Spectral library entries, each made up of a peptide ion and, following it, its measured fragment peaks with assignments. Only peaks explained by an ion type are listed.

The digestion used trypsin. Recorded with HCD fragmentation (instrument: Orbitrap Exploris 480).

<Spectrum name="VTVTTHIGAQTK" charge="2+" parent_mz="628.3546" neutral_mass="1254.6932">
<x>129.102 130.086 147.113 173.129 183.113 201.123 230.150 248.160 282.181 284.160 302.171 340.160 359.192 377.713 428.237 447.257 453.246 478.762 504.277 528.295 569.812 578.819 617.362 619.353 621.336 639.346 752.430 754.420 809.445 855.468 938.507 956.516 1008.548 1055.584 1156.627</x>
<h>27.0 17.4 29.9 100.0 48.5 93.4 7.6 32.7 38.5 11.6 8.9 11.9 8.7 24.6 15.1 8.7 8.3 37.9 79.7 31.3 9.3 37.1 56.3 10.6 10.1 12.0 11.1 59.5 7.9 50.5 8.2 90.1 8.1 46.7 12.7</h>
<assignment>"y1-H2O" "y1-NH3" "y1" "a2" "b2-H2O" "b2" "y2-H2O" "y2" "b3-H2O" "TVT-H2O internal" "TVT internal" "TTH internal" "y3-NH3" "y7++" "y8++" "y4" "TTHI internal" "y9++" "y5" "y10++" "y11-H2O++" "y11++" "y6" "p-H2O++" "b6-H2O" "b6" "b7" "y7" "b8" "y8" "y9-H2O" "y9" "b10" "y10" "y11"</assignment>
</Spectrum>
Confidence: confident, 99%

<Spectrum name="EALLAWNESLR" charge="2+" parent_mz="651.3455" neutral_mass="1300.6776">
<x>159.092 173.092 175.119 183.113 201.087 201.123 314.171 618.318 804.398 875.437 988.519 1101.601</x>
<h>12.7 19.8 24.7 11.1 57.0 41.1 29.4 28.7 65.5 100.0 53.1 10.8</h>
<assignment>"immonium W" "a2" "y1" "SL-H2O internal" "b2" "SL internal" "b3" "y5" "y6" "y7" "y8" "y9"</assignment>
</Spectrum>
Confidence: confident, 98%

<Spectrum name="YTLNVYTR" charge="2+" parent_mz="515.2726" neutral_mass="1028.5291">
<x>136.076 175.119 237.123 276.171 652.338 754.363 765.424 866.475</x>
<h>100.0 30.2 19.8 24.0 34.6 36.9 37.7 17.9</h>
<assignment>"immonium Y" "y1" "a2" "y2" "y5" "b6" "y6" "y7"</assignment>
</Spectrum>
Confidence: confident, 99%